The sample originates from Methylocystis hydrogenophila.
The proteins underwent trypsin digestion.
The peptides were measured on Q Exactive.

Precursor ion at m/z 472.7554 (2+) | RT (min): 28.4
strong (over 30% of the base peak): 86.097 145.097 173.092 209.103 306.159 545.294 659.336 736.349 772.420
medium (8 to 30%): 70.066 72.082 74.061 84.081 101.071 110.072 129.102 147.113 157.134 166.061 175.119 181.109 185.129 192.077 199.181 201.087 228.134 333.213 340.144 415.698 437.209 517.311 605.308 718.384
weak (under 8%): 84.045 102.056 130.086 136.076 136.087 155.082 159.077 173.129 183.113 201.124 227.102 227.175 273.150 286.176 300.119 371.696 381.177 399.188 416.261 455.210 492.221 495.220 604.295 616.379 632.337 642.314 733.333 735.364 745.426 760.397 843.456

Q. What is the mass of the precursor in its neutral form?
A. It is 943.496 Da, since (m/z − 1.00728) × 2 gives that value.

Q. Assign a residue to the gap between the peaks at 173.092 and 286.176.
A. Difference 113.084, in line with leucine or isoleucine (L/I) (residue mass 113.084).

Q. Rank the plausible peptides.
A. TALNPDSVK
Reliability: high

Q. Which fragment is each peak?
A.
ion	m/z
y1	147.113
y3	333.213
y5	545.294
y5 2+	273.150
y6	659.336
y7	772.420
y8	843.456
b2	173.092
b3	286.176
y1-H2O	129.102
y1-NH3	130.086
y6-NH3	642.314
b2-H2O	155.082
a1	74.061
a2	145.097
int. AL-CO	157.134
int. AL	185.129
int. LN	228.134
int. PDS	300.119
int. PDSV	399.188
Imm-P	70.066
Imm-V	72.082
Imm-K-NH3	84.081
Imm-L/I	86.097

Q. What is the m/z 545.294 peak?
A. That's y5 at m/z 545.294, in other words the last 5 residues (PDSVK), charge 1+.

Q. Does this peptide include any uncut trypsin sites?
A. It has none.